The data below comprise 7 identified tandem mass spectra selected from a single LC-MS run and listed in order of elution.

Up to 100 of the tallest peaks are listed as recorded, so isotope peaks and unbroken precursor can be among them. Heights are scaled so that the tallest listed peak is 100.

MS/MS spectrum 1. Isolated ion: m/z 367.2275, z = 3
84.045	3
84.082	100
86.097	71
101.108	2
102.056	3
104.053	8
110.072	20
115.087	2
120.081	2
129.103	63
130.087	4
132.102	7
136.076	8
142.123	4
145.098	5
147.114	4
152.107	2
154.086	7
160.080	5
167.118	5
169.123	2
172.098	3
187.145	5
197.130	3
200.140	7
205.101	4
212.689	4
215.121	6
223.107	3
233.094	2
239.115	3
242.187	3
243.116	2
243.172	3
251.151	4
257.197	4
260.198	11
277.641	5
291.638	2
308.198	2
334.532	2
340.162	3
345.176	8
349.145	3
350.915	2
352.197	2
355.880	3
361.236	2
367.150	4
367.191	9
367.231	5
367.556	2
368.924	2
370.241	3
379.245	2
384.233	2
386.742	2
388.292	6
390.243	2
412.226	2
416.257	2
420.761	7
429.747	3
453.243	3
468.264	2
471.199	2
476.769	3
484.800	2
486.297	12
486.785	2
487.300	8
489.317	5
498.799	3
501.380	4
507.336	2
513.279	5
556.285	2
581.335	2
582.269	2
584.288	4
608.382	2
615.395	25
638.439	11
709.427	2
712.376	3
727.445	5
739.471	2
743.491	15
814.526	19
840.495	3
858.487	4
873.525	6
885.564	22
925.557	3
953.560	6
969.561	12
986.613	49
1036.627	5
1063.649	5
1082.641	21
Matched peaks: 132.102: y1 +L, 260.198: y2 +K, 388.292: y3 +K, 501.380: y4 +L, 638.439: y5 +H, 739.471: y6 +T, 370.241: y6²⁺, 420.761: y7²⁺ +T, 486.297: y8²⁺ +M, 712.376: b6, 242.187: y2-H2O, 243.172: y2-NH3, 361.236: y6-H2O²⁺, 953.560: y8-H2O, 243.116: b2-NH3, 223.107: b4-NH3²⁺, 582.269: b5-NH3, 291.638: b5-NH3²⁺, 412.226: b7-NH3²⁺, 101.108: a1, 340.162: int. TTH, 352.197: int. THL, 379.245: int. HLK, 453.243: int. TTHL, 84.082: Imm-K-NH3, 86.097: Imm-L/I, 104.053: Imm-M, 110.072: Imm-H
Best hit: KMTTHLKKL (0.99)
Calculated monoisotopic mass: 1098.6583 Da; Share of listed intensity explained: 39%; Source protein: Small ubiquitin-related modifier 1 (SUMO1, P63165)

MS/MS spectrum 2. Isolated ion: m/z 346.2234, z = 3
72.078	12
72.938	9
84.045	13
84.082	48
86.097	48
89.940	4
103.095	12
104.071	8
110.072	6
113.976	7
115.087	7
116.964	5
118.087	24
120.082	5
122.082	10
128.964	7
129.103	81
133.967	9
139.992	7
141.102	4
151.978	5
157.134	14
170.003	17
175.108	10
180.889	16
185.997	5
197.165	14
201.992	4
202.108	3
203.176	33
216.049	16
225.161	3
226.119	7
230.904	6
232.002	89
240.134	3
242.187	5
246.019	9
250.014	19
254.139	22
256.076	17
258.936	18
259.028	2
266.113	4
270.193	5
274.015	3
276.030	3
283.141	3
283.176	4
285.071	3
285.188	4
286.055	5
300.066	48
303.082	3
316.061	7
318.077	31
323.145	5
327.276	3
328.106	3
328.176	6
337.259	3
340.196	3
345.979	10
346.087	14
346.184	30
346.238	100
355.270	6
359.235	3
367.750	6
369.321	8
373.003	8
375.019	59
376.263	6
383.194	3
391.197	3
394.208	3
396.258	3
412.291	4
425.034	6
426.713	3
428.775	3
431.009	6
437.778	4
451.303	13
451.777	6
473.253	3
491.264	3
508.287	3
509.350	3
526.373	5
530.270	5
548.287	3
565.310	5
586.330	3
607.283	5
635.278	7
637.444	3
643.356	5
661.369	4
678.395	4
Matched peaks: 118.087: y1 +V, 175.108: y2 +G, 242.187: b2 +KI, 355.270: b3 +L, 412.291: b4 +G, 509.350: b5 +P, 637.444: b6 +K, 367.750: b7²⁺ +P, 383.194: y4-NH3, 225.161: b2-NH3, 337.259: b3-H2O, 359.235: b7-NH3²⁺, 451.777: b9-NH3²⁺, 327.276: a3, 84.045: Imm-Q-NH3, 84.082: Imm-K-NH3, 86.097: Imm-L/I
Best hit: KILGPKPQGV (0.90)
Calculated monoisotopic mass: 1035.6441 Da; Share of listed intensity explained: 16%; Source protein: Major facilitator superfamily domain-containing protein 8 (MFSD8, Q8NHS3)

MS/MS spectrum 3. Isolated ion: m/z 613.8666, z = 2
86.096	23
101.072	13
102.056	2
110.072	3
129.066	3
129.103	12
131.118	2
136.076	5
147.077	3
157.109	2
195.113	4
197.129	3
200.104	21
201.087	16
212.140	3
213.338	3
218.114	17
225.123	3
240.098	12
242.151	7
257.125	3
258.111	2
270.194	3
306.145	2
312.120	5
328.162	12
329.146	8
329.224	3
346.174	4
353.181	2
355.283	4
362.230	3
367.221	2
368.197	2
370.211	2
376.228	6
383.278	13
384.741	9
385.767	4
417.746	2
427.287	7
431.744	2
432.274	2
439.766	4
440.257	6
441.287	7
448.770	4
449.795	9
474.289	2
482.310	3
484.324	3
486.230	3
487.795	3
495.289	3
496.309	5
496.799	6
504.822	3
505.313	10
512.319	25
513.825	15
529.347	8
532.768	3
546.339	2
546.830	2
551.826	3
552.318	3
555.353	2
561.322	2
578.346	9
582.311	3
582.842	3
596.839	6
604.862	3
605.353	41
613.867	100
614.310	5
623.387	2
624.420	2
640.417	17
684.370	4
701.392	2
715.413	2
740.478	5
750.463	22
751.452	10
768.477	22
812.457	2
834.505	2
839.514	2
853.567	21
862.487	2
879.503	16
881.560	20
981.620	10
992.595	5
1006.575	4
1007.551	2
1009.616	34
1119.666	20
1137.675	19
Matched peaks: 218.114: y2 +QA, 346.174: y3 +Q, 715.413: y6 +KQL, 270.194: b2 +RL, 383.278: b3 +L, 512.319: b4 +E, 640.417: b5 +K, 768.477: b6 +Q, 384.741: b6²⁺, 881.560: b7 +L, 441.287: b7²⁺, 1009.616: b8 +Q, 505.313: b8²⁺, 1137.675: b9 +Q, 200.104: y2-H2O, 201.087: y2-NH3, 328.162: y3-H2O, 329.146: y3-NH3, 623.387: b5-NH3, 750.463: b6-H2O, 751.452: b6-NH3, 376.228: b6-NH3²⁺, 432.274: b7-H2O²⁺, 992.595: b8-NH3, 496.309: b8-H2O²⁺, 496.799: b8-NH3²⁺, 1119.666: b9-H2O, 355.283: a3, 484.324: a4, 740.478: a6, 853.567: a7, 981.620: a8, 604.862: p-H2O²⁺, 605.353: p-NH3²⁺, 613.867: p²⁺, 242.151: int. QL, 257.125: int. QQ, 370.211: int. QLQ, 86.096: Imm-L/I, 101.072: Imm-Q, 102.056: Imm-E
Best hit: RLLEKQLQQA (0.99)
Calculated monoisotopic mass: 1225.7143 Da; Share of listed intensity explained: 70%; Source protein: Non-homologous end joining factor IFFO1 (IFFO1, Q0D2I5)

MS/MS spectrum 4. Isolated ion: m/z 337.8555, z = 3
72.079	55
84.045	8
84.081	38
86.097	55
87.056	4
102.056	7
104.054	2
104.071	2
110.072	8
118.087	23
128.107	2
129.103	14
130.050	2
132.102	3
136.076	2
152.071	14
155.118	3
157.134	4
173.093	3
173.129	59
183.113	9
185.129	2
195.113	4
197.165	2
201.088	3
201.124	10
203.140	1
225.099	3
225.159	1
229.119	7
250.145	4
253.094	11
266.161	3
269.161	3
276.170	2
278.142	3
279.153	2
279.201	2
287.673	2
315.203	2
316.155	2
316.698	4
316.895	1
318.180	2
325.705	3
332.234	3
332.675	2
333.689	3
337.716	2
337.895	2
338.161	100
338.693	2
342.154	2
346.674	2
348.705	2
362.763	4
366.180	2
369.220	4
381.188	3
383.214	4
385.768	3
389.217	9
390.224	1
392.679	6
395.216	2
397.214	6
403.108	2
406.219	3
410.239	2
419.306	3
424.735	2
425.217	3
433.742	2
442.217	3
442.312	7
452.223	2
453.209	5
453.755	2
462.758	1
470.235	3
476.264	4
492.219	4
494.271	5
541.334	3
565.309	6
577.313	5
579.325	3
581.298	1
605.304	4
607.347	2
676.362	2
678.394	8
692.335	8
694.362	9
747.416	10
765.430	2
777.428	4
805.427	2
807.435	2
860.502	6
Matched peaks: 118.087: y1 +V, 348.705: y6²⁺, 406.219: y7²⁺ +D, 462.758: y8²⁺ +L, 201.124: b2 +SL, 316.155: b3 +D, 453.209: b4 +H, 581.298: b5 +K, 765.430: b7 +LA, 383.214: b7²⁺, 229.119: y2-H2O, 541.334: y5-H2O, 678.394: y6-H2O, 397.214: y7-H2O²⁺, 453.755: y8-H2O²⁺, 183.113: b2-H2O, 747.416: b7-H2O, 173.129: a2, 425.217: a4, 157.134: int. LA-CO, 173.093: int. AE-CO, 185.129: int. LA, 201.088: int. AE, 225.099: int. DH-CO, 253.094: int. DH, 266.161: int. HK, 366.180: int. LDH, 381.188: int. DHK, 494.271: int. LDHK, 72.079: Imm-V, 84.045: Imm-E-H2O, 84.081: Imm-K-NH3, 86.097: Imm-L/I, 102.056: Imm-E, 110.072: Imm-H
Best hit: SLDHKLAEV (0.99)
Calculated monoisotopic mass: 1010.5397 Da; Share of listed intensity explained: 54%; Source protein: Formin-binding protein 1 (FNBP1, Q96RU3)

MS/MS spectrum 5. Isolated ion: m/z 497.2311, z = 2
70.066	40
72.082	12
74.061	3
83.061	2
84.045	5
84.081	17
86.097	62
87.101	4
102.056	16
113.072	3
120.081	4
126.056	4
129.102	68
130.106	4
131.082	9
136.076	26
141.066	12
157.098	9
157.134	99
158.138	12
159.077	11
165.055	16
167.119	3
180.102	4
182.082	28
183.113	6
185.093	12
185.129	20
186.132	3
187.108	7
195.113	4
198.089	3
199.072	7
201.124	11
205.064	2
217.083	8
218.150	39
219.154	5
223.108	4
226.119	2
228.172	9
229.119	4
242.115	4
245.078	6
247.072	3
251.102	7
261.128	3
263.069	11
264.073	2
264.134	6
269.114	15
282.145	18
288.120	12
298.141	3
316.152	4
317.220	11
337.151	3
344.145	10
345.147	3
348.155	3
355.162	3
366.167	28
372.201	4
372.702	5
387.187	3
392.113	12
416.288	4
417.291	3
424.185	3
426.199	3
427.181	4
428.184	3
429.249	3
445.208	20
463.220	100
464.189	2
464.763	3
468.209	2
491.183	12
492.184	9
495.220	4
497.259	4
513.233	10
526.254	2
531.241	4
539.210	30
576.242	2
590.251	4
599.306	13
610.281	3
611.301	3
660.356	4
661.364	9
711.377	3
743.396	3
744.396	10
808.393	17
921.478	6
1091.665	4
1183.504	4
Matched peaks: 182.082: y1 +Y, 269.114: y2 +S, 366.167: y3 +P, 463.220: y4 +P, 159.077: b2 +AS, 288.120: b3 +E, 387.187: b4 +V, 531.241: b6 +GS, 251.102: y2-H2O, 348.155: y3-H2O, 445.208: y4-H2O, 141.066: b2-H2O, 426.199: b5-H2O, 513.233: b6-H2O, 610.281: b7-H2O, 131.082: a2, 242.115: int. GSP, 264.134: int. SPP-H2O, 282.145: int. SPP, 298.141: int. SEV-H2O, 316.152: int. SEV, 70.066: Imm-P, 72.082: Imm-V, 84.045: Imm-E-H2O, 102.056: Imm-E, 136.076: Imm-Y
Best hit: ASEVGSPPSY (0.99)
Calculated monoisotopic mass: 992.4451 Da; Share of listed intensity explained: 36%; Source protein: Low-density lipoprotein receptor class A domain-containing protein 3 (LDLRAD3, Q86YD5)

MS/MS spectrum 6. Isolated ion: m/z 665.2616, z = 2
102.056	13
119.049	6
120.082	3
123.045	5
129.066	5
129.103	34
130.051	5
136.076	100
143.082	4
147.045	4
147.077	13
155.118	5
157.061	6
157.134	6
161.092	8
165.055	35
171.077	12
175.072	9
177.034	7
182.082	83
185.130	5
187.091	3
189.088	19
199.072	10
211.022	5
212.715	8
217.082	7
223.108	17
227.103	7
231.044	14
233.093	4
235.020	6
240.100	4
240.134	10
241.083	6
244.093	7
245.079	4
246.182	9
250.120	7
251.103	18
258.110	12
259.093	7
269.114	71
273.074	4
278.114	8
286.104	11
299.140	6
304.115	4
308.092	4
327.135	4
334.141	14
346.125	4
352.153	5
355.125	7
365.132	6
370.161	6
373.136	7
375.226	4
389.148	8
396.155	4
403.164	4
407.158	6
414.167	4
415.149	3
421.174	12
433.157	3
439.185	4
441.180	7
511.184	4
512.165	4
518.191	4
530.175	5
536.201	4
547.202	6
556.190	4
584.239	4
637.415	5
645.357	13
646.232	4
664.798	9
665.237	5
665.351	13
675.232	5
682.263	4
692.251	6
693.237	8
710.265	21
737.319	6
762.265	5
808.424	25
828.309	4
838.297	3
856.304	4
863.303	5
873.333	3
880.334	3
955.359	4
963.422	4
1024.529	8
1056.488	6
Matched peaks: 182.082: y1 +Y, 269.114: y2 +S, 370.161: y3 +T, 175.072: b2 +SS, 304.115: b3 +E, 433.157: b4 +E, 547.202: b5 +N, 710.265: b6 +Y, 873.333: b7 +Y, 251.103: y2-H2O, 352.153: y3-H2O, 439.185: y4-H2O, 880.334: y7-NH3, 157.061: b2-H2O, 286.104: b3-H2O, 415.149: b4-H2O, 530.175: b5-NH3, 692.251: b6-H2O, 693.237: b6-NH3, 856.304: b7-NH3, 147.077: a2, 161.092: int. ST-CO, 171.077: int. ST-H2O, 189.088: int. ST, 199.072: int. SE-H2O, 217.082: int. SE, 241.083: int. EE-H2O, 244.093: int. EN, 250.120: int. NY-CO, 259.093: int. EE, 278.114: int. NY, 299.140: int. YY-CO, 327.135: int. YY, 346.125: int. SEE, 355.125: int. EEN-H2O, 373.136: int. EEN, 389.148: int. ENY-H2O, 396.155: int. YYS-H2O, 407.158: int. ENY, 414.167: int. YYS, 441.180: int. NYY, 536.201: int. EENY, 102.056: Imm-E, 136.076: Imm-Y
Best hit: SSEENYYSTSY (0.99)
Calculated monoisotopic mass: 1328.5045 Da; Share of listed intensity explained: 57%; Source protein: Rho GTPase-activating protein 12 (ARHGAP12, Q8IWW6)

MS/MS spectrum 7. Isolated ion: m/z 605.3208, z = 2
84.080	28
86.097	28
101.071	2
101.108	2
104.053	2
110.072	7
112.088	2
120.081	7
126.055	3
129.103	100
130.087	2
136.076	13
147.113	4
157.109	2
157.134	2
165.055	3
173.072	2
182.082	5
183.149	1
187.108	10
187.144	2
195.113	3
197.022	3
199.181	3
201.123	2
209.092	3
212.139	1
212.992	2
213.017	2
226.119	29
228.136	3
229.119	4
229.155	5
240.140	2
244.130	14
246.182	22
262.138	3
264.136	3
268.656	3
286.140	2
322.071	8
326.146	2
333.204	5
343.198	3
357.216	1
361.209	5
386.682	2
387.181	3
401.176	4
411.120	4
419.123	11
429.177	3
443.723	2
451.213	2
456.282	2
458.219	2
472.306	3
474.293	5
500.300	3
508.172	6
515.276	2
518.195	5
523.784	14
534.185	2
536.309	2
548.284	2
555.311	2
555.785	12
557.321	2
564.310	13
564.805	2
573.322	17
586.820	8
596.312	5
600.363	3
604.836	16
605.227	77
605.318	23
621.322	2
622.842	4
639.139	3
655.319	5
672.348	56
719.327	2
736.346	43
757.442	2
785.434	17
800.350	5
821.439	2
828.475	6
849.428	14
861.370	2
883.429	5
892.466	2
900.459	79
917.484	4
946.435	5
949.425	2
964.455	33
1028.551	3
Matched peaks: 246.182: y2 +KV, 361.209: y3 +D, 474.293: y4 +L, 451.213: b3 +RM[Oxidation]F, 621.322: b5 +IG, 736.346: b6 +D, 849.428: b7 +L, 964.455: b8 +D, 229.155: y2-NH3, 343.198: y3-H2O, 456.282: y4-H2O, 500.300: b4-CH4SO, 557.321: b5-CH4SO, 672.348: b6-CH4SO, 785.434: b7-CH4SO, 900.459: b8-CH4SO, 1028.551: b9-CH4SO, 821.439: a7, 573.322: p-CH4SO²⁺, 596.312: p-H2O²⁺, 605.318: p²⁺, 286.140: int. IGD, 357.216: int. LDK, 84.080: Imm-K-NH3, 86.097: Imm-L/I, 101.108: Imm-K, 104.053: Imm-M, 112.088: Imm-R-NH3, 120.081: Imm-F
Best hit: RM[Oxidation]FIGDLDKV (0.99)
Calculated monoisotopic mass: 1208.6223 Da; Share of listed intensity explained: 45%

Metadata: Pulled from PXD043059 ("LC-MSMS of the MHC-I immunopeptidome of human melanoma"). The origin of the sample is Homo sapiens. Sample details: extract: MHC class I immunoprecipitated peptides. No enzymatic digestion preceded the measurement of these peptides. The instrument in this experiment was orbitrap.